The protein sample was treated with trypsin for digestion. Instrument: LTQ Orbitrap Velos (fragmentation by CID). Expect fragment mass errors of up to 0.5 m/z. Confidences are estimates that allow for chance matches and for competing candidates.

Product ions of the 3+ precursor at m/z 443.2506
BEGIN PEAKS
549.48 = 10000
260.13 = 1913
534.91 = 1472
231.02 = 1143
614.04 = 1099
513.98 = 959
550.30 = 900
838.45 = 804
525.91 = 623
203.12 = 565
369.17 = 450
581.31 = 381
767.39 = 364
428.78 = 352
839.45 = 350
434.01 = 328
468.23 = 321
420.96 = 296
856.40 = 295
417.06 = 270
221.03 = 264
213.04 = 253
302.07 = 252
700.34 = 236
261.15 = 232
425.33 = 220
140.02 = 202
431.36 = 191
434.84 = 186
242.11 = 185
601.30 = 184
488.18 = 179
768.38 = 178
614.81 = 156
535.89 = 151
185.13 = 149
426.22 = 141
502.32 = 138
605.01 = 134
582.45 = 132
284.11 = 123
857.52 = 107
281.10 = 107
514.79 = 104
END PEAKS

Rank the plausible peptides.
TEAWLVRPDIK
Est. probability: 99%

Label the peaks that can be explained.
a2 203.12; b2-H2O 213.04; b2 231.02; y2 260.13; b3 302.07; y7^2+ 420.96; b7^2+ 428.78; b8-H2O^2+ 468.23; b4 488.18; y8^2+ 513.98; b9-H2O^2+ 525.91; b9^2+ 534.91; y9^2+ 549.48; y10^2+ 614.04; b6 700.34; b7-H2O 838.45; b7-H2O isotope 839.45; b7 856.40; b7 isotope 857.52

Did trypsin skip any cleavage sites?
There are none.

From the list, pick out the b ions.
b2, b3, b4, b6, b7 and b9.

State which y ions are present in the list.
y2, y7, y8, y9 and y10.

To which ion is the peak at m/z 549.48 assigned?
You are looking at y9^2+ at m/z 549.48, which corresponds to the last 9 residues (AWLVRPDIK), charge 2+.